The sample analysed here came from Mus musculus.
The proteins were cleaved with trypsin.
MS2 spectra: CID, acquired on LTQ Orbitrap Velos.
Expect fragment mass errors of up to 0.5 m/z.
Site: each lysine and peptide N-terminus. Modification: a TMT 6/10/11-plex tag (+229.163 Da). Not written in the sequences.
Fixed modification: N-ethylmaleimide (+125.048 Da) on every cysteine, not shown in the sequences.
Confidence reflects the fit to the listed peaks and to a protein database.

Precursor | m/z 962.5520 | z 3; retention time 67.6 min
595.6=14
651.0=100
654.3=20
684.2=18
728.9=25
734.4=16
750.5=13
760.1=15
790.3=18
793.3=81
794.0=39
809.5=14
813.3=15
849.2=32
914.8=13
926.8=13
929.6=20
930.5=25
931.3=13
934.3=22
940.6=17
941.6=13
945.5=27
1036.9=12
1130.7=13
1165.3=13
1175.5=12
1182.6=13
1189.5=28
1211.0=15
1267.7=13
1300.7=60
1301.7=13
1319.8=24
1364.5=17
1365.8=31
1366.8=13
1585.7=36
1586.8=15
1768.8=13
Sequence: KDWTEAPGLEPPATSLSTVAK, 0.90
Modifications: only the fixed ones
Molecular formula: C122[13C]12H216N27[15N]3O39
Monoisotopic mass: 2884.6155 Da
Mass error: +6.5 ppm
Intensity explained: 51%
Bonds covered: 5 of 20
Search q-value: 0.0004
From protein: Rho GTPase-activating protein 45 (Arhgap45, Q3TBD2)
Protein positions: 36-56
Organism: Mus musculus
Observed mass: 2884.634 Da
Order taken from the database: K1-A6, P7-L9, P11-T14, S15-L16, S17-K21
Peak identities: 595.6 = b6 2+, 651.0 = y11 2+, 684.2 = b2-H2O, 728.9 = b9 2+, 734.4 = y5, 793.3 = b10 2+, 849.2 = y15 2+, 934.3 = y7, 1189.5 = b6, 1211.0 = b19-H2O 2+, 1300.7 = y11, 1301.7 = y11 isotope, 1585.7 = b10, 1586.8 = b10 isotope